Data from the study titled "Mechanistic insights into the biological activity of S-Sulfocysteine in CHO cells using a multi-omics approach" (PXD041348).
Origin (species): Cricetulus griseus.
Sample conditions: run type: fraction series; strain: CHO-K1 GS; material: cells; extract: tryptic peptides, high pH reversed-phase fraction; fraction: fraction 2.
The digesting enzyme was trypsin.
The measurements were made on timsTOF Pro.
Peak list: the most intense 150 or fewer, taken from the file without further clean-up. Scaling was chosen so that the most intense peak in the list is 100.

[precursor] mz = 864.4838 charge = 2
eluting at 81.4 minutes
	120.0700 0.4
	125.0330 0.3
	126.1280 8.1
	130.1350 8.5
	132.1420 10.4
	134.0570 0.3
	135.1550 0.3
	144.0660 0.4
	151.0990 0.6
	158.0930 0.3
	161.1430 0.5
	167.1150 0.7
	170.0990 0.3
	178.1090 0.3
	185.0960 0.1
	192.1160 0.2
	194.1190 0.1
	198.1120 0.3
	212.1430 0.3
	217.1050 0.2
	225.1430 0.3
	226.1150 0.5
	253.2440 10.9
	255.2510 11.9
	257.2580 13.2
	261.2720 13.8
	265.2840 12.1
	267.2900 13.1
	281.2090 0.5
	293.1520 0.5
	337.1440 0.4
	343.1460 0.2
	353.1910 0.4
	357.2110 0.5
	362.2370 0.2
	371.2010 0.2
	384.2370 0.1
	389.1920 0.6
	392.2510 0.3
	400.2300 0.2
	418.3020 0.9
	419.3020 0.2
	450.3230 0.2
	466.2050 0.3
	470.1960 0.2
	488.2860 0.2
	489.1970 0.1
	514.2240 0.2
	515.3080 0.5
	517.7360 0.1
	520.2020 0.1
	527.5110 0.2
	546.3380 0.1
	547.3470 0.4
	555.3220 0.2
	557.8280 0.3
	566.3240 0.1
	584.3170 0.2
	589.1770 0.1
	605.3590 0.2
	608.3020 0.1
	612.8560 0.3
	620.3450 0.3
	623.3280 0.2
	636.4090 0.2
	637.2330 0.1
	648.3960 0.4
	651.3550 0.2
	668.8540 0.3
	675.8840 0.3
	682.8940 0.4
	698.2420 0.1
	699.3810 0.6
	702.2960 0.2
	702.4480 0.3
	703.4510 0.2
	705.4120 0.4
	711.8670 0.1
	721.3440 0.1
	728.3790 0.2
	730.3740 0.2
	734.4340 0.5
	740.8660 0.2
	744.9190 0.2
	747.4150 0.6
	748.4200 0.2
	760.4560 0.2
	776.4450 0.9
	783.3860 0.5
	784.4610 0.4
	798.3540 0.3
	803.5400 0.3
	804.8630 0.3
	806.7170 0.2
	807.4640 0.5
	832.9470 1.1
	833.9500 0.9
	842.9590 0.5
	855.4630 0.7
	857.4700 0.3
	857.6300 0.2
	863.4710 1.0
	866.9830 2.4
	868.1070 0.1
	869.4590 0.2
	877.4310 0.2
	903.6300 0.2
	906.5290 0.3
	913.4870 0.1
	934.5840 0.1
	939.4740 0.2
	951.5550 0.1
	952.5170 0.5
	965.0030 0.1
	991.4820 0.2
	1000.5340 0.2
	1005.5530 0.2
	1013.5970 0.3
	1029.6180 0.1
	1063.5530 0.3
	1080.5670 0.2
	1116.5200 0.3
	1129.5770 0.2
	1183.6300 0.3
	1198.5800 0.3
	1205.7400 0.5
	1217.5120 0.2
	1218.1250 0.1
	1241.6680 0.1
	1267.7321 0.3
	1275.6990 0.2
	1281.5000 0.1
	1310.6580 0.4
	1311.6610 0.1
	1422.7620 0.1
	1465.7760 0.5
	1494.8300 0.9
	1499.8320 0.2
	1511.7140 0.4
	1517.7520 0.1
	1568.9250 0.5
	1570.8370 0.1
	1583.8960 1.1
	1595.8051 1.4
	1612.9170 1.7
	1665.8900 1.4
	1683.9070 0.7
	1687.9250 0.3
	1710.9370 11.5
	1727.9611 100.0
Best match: [+304.2071]-LETGAPRPPATVTN (confidence 60%)
Fragment ions:
126.13 reporter
130.14 reporter
132.14 reporter
135.16 reporter
418.30 b1
419.30 b1 isotope
515.31 b7++
547.35 b2
555.32 b8-NH3++
648.40 b3
699.38 y7
705.41 b4
776.45 b5
855.46 y8
952.52 y9
1005.55 y10-H2O
1029.62 b7
1063.55 y11-NH3
1080.57 y11
1310.66 y13
1311.66 y13 isotope
1727.96 prec